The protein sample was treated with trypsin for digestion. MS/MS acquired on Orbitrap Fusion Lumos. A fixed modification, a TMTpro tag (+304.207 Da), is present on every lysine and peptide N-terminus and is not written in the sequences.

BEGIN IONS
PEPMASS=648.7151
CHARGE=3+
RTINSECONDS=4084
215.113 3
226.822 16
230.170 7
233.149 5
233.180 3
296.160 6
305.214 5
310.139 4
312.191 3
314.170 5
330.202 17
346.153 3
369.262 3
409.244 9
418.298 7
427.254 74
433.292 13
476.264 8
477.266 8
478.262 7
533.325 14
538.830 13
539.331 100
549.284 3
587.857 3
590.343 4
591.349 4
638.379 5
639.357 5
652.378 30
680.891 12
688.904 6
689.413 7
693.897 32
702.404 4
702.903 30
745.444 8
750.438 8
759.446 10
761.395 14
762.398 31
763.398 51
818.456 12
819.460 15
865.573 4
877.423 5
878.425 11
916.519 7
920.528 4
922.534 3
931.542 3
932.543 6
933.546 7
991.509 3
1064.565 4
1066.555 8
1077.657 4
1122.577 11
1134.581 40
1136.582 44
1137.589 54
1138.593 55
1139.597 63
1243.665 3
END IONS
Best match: KQPDPETLPPTL
Est. probability: 99%
Also possible: nothing close
Mods: only the fixed ones
Calculated mass: 1943.1225 Da
Precursor error: +0.5 ppm
Share of listed intensity explained: 37%
Cleavages seen: 9 of 11
Measured neutral mass: 1943.123 Da
Residues the ladder does not order: P3-D4, T11-L12
Labelled peaks: 233.149 is y2 | 330.202 is y3 | 427.254 is y4 | 369.262 is b1^2 | 865.573 is b2 | 433.292 is b2^2 | 1077.657 is b4 | 539.331 is b4^2 | 587.857 is b5^2 | 652.378 is b6^2 | 702.903 is b7^2 | 759.446 is b8^2 | 312.191 is y3-18 | 409.244 is y4-18 | 693.897 is b7-18^2 | 750.438 is b8-18^2 | 296.160 is internal PPT | 310.139 is internal PDP | 305.214 is intact tag